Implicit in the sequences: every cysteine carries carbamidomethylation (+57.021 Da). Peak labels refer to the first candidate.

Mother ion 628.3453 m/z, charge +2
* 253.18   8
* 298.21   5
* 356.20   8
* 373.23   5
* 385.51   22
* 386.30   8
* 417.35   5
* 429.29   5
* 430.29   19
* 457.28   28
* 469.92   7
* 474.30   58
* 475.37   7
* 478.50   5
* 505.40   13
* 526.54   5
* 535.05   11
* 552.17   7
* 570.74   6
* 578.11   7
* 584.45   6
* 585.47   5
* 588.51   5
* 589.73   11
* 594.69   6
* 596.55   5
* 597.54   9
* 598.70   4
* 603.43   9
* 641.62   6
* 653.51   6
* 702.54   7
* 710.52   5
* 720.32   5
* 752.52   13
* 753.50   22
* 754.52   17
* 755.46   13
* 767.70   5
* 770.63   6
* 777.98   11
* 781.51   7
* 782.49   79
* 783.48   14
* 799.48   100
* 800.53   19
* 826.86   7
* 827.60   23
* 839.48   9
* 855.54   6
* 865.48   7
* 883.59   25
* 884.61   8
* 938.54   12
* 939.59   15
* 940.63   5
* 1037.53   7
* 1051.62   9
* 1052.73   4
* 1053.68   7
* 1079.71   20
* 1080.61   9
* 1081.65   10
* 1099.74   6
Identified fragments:
m/z 373.23: y3
m/z 474.30: y4
m/z 799.48: y7
m/z 457.28: b5
m/z 782.49: b8
m/z 883.59: b9
m/z 1081.65: b11
m/z 356.20: y3-NH3
m/z 781.51: y7-H2O
m/z 865.48: b9-H2O
m/z 298.21: a4
m/z 429.29: a5
m/z 855.54: a9
m/z 1053.68: a11
m/z 475.37: y4 iso1
m/z 783.48: b8 iso1
m/z 800.53: y7 iso1
m/z 884.61: b9 iso1
Top candidate: NGPGMLVLTPTR (highly likely)
Mods: none | Molecular formula: C54H94N16O16S | Calculated mass: 1254.6754 Da | Bonds covered: 4 of 11 | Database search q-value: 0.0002 | Protein: Probable ATP-dependent RNA helicase DDX53 (DDX53, Q86TM3) | Location: 295-306 | Species: Homo sapiens | Neutral mass: 1254.676 Da

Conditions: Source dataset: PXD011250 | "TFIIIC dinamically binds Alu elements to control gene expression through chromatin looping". Sampled organism(s): Homo sapiens. Conditions of this sample: extract: chromatin immunoprecipitation, on-bead tryptic digest. Proteins were subjected to digestion with trypsin. Mass spectrometer LTQ Orbitrap Velos, fragmentation CID. Fragment m/z values are accurate only to about 0.5.